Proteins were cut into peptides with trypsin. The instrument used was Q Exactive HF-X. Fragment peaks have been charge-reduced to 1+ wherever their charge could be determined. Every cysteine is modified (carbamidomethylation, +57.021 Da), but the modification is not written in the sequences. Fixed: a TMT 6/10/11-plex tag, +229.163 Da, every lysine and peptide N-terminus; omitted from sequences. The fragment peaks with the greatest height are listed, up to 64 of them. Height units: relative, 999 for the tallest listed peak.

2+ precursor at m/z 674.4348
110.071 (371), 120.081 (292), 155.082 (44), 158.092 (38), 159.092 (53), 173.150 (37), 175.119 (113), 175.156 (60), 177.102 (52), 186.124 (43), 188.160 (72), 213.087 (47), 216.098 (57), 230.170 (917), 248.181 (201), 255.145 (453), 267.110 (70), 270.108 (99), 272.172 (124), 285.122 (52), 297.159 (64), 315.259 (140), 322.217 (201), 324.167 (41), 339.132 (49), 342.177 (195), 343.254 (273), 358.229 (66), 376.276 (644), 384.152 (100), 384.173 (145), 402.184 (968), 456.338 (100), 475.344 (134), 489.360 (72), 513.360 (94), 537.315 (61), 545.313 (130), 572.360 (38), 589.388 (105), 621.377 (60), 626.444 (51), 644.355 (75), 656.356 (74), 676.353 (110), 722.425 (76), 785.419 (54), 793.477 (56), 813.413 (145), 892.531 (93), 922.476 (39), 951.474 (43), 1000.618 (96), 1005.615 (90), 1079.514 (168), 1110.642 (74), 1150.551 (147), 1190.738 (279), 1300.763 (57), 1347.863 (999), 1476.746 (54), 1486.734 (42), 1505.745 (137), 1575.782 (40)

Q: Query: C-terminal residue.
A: K = lysine.

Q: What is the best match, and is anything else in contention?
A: LLGLTGSTK, 99%

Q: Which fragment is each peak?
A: cleaved tag = 230.170, a1 = 315.259, b1 = 343.254, y1 = 376.276, b2 = 456.338, b3 = 513.360, y4 = 621.377, b4 = 626.444, y5 = 722.425, y7 = 892.531, y8 = 1005.615, prec = 1347.863